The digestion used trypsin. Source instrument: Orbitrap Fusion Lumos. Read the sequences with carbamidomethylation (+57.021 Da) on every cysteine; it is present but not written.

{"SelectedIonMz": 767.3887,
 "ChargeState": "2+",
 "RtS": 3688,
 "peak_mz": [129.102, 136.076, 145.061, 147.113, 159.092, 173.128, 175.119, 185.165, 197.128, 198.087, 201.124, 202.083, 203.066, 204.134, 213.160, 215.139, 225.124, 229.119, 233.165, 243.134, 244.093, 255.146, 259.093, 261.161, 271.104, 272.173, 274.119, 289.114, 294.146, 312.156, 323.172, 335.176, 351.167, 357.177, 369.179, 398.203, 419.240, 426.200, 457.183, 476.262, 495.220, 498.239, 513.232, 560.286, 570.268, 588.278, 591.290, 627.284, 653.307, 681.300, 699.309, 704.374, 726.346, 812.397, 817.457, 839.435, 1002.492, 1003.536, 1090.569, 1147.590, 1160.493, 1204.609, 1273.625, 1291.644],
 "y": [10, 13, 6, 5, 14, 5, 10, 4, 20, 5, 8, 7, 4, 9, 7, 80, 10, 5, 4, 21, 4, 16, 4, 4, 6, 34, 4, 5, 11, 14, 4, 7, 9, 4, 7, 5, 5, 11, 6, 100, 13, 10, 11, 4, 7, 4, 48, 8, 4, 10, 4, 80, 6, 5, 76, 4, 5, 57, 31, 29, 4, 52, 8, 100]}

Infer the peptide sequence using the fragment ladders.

With m/z 767.3887 and charge 2+, the precursor has a neutral mass of 1532.763 Da.

y series from the C-terminal end, starting value H2O + H+ (19.018):
y1 175.119: +156.101 = R
y2 272.173: +97.054 = P
y3 419.240: +147.067 = F
y4 476.262: +57.022 = G
y5 591.290: +115.028 = D
y6 704.374: +113.084 = L/I
y7 817.457: +113.083 = L/I
y8 1003.536: +186.079 = W
y9 1090.569: +87.033 = S
y10 1147.590: +57.021 = G
y11 1204.609: +57.019 = G
y12 1291.644: +87.035 = S
Difference between MH+ and the last y ion: 242.13 = a gap (could be E + L/I, or K + N, in either order)

Sequence with mass gaps: [242.13]SGGSWLLDGFPR. L stands for leucine or isoleucine, which have the same mass.

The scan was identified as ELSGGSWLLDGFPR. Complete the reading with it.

- EL: calculated 242.127, observed 242.13
Peptide mass: 1532.762 Da (calculated).

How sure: almost certain, 99%
Fragment assignments: 145.06: int(SG) | 159.09: immonium W | 173.13: int(LS-CO) | 175.12: y1 | 201.12: int(LS) | 202.08: int(SGG) | 215.14: a2 | 225.12: b2-H2O | 229.12: int(LD) | 243.13: b2 | 255.15: y2-NH3 | 272.17: y2 | 274.12: int(SW) | 289.11: int(SGGS) | 312.16: b3-H2O | 369.18: b4-H2O | 419.24: y3 | 426.20: b5-H2O | 476.26: y4 | 513.23: b6-H2O | 591.29: y5 | 699.31: b7-H2O | 704.37: y6 | 812.40: b8-H2O | 817.46: y7 | 1003.54: y8 | 1090.57: y9 | 1147.59: y10 | 1204.61: y11 | 1273.63: y12-H2O | 1291.64: y12